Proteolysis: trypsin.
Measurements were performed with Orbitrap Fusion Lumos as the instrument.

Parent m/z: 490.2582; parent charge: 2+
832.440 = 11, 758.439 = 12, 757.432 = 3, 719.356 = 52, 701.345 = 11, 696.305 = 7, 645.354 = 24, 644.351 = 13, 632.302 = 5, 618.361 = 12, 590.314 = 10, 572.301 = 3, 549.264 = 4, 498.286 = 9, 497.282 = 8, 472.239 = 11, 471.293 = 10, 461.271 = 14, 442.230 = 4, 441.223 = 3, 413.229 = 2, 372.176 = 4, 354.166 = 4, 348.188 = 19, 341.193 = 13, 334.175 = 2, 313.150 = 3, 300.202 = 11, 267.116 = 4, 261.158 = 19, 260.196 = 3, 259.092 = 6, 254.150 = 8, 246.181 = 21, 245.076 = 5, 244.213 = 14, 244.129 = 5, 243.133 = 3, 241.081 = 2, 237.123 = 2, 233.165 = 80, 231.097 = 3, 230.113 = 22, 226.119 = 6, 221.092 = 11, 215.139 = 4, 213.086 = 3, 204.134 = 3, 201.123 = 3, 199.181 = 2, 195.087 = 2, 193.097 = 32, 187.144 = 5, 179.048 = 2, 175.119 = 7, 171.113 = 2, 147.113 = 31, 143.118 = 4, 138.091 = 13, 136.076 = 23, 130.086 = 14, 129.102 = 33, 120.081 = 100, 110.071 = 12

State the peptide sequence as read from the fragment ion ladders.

Precursor: m/z 490.2582; charge: 2+; neutral mass: 978.502 Da.

Series: y; read from: C-terminus; start: water plus a proton (19.018):
y1 147.113: +128.095 = K
y3 348.188: +201.075 = maybe N + S; order not shown
y4 461.271: +113.083 = L/I
y5 590.314: +129.043 = E
y7 832.440: +242.126 = maybe E + L/I, or K + N; order not shown
From the final y ion to the full peptide (MH+): 147.07 = F

b series, read from the N-terminus, beginning at a proton (1.007):
b2 261.158: +260.151 = maybe F + L/I; order not shown
b 719.356: +458.198 = a gap that this step does not resolve
Last b ion to MH+ minus water: 242.14 = maybe E + L/I, or K + N; order not shown

The complement of y 832.440 lies 113.08 from b 261.158: L/I
The complement of y 590.314 lies 129.04 from b 261.158: E
The complement of y 348.188 lies 87.03 from b 719.356: S
The complement of y 147.113 lies 114.05 from b 719.356: N

The matched sequence, FIEELSNK, has a theoretical mass of 978.502 Da. Note that the steps do not separate L from I.

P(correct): 0.99
Identified fragments:
120.081	F immonium
129.102	y1-18
130.086	y1-17
147.113	y1
201.123	internal LS
215.139	internal IE-28
231.097	internal EE-28
233.165	a2
241.081	internal EE-18
243.133	internal IE
244.129	y2-17
259.092	internal EE
261.158	b2
348.188	y3
354.166	internal IEE-18
372.176	internal IEE
461.271	y4
572.301	y5-18
590.314	y5
701.345	b6-18
719.356	b6
832.440	y7